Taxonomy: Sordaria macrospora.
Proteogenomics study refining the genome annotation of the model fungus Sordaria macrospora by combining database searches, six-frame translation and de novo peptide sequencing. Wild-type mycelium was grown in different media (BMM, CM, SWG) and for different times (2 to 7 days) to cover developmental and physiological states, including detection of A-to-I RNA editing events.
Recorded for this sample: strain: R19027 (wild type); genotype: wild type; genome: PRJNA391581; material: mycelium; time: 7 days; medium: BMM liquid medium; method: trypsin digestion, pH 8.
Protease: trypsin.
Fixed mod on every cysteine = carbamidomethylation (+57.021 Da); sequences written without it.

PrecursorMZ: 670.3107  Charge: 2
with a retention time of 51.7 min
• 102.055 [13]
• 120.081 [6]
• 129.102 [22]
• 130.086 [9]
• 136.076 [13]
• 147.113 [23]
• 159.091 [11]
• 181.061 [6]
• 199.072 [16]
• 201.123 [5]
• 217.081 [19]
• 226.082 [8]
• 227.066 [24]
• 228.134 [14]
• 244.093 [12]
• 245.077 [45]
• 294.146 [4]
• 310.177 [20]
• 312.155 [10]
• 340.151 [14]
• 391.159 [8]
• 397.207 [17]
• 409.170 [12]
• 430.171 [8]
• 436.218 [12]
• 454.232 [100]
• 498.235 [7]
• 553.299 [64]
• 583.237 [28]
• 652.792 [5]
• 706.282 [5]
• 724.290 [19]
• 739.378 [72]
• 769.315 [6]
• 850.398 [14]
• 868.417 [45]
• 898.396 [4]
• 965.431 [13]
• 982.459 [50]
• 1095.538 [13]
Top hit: EDLNEWVGSYK - secure, 99%
Mods: none; Formula: C60H86N14O21; Calculated mass: 1338.6092 Da; Precursor mass error: -1.8 ppm; Backbone bonds with an ion: 9 of 10; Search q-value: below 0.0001; Neutral mass: 1338.607 Da; Order not shown by the fragments: E1-D2
Assigned peaks:
147.113	y1
310.177	y2
397.207	y3
454.232	y4
553.299	y5
739.378	y6
868.417	y7
982.459	y8
1095.538	y9
245.077	b2
129.102	y1-18
130.086	y1-17
436.218	y4-18
850.398	y7-18
965.431	y8-17
227.066	b2-18
340.151	b3-18
583.237	b5-18
769.315	b6-18
102.055	a1
217.081	a2
226.082	NE-18 internal
228.134	LN internal
244.093	NE internal
430.171	NEW internal
136.076	imm. Y
159.091	imm. W